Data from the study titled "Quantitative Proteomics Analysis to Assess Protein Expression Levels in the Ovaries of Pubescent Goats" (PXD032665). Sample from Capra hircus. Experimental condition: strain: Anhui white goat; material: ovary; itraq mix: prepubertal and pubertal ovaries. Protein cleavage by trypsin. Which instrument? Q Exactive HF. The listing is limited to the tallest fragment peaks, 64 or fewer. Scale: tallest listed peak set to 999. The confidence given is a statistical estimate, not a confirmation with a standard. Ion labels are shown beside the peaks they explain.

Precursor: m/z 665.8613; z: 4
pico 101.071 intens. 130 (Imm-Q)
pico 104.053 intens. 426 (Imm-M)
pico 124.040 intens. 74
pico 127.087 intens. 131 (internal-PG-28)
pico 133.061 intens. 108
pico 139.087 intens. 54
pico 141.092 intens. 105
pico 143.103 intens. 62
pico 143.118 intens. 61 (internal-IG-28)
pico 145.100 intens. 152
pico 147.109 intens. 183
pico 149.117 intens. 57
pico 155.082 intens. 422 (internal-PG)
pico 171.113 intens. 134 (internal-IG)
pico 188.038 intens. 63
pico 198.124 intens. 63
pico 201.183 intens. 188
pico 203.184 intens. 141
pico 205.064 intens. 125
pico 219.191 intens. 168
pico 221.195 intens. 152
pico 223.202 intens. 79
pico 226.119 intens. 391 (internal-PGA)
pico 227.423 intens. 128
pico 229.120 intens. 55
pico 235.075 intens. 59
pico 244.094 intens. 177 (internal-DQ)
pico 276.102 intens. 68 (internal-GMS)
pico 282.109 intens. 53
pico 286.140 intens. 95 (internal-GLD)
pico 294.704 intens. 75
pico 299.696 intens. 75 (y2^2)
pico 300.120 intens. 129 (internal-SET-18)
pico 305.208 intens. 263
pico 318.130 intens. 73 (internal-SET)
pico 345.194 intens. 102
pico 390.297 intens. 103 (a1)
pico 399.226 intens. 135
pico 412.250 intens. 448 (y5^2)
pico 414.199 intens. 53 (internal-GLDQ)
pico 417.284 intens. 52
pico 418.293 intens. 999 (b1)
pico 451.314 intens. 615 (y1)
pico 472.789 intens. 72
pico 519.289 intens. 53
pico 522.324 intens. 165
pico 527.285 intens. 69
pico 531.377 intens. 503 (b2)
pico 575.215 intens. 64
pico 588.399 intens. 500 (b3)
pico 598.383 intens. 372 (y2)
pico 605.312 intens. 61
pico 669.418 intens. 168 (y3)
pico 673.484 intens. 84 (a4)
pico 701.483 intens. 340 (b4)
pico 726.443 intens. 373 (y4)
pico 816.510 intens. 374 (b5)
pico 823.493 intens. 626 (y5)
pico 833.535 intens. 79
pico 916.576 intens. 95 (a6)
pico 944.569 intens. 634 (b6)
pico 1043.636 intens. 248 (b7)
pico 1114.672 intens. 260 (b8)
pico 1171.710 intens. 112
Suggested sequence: (itraq8)-IIGLDQVAGMSETAM(ox)PGAFK(itraq8)
Match probability: 0.50
Next best: (itraq8)-IIGLDQVAGM(ox)SETAMPGAFK(itraq8), 0.50
The fragments leave the site open.
Measured neutral mass: 2659.416 Da